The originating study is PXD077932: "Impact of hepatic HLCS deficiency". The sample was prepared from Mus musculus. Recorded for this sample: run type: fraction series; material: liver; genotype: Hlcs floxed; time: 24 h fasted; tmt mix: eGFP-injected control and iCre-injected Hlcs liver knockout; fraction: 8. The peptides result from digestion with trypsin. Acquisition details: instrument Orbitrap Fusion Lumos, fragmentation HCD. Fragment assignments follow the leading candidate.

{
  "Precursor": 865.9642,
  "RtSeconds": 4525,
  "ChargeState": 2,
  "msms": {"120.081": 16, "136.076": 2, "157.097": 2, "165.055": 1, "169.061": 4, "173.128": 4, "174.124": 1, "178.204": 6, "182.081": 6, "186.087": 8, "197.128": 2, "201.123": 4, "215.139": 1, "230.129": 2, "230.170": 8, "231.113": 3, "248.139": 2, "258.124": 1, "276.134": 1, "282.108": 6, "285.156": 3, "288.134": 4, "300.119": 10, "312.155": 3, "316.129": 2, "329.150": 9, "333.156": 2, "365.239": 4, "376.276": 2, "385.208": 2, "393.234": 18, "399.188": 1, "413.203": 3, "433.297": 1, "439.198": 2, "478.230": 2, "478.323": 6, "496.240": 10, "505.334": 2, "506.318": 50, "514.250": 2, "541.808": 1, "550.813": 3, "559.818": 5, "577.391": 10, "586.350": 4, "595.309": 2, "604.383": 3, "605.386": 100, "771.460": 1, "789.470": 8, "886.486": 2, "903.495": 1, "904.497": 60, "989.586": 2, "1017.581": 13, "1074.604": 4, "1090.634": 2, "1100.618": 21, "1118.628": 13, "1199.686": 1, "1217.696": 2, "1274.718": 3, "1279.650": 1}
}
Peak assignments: 182.081 = y1 | 329.150 = y2 | 393.234 = b1 | 506.318 = b2 | 605.386 = b3 | 789.470 = b5 | 904.497 = b6 | 1017.581 = b7 | 1118.628 = b8 | 1217.696 = b9 | 1274.718 = b10 | 439.198 = y3-H2O | 771.460 = b5-H2O | 886.486 = b6-H2O | 1100.618 = b8-H2O | 1199.686 = b9-H2O | 365.239 = a1 | 478.323 = a2 | 577.391 = a3 | 989.586 = a7 | 1090.634 = a8 | 157.097 = int VG | 173.128 = int TV-CO | 186.087 = int GQ | 197.128 = int VP | 201.123 = int TV | 215.139 = int LT | 248.139 = int QF-CO | 276.134 = int QF | 282.108 = int PSD-H2O | 285.156 = int VGQ | 300.119 = int PSD | 333.156 = int GQF | 399.188 = int VPSD | 413.203 = int PSDL | 514.250 = int PSDLT | 120.081 = immonium F | 136.076 = immonium Y | 230.170 = tag ion
Candidate peptides:
1) [TMT6plex]-YLVPSDLTVGQFY 0.99
Chemical formula: C80[13C]4H124N15[15N]O23
Monoisotopic mass: 1729.9130 Da
Precursor mass error: +0.5 ppm
Share of listed intensity explained: 86%
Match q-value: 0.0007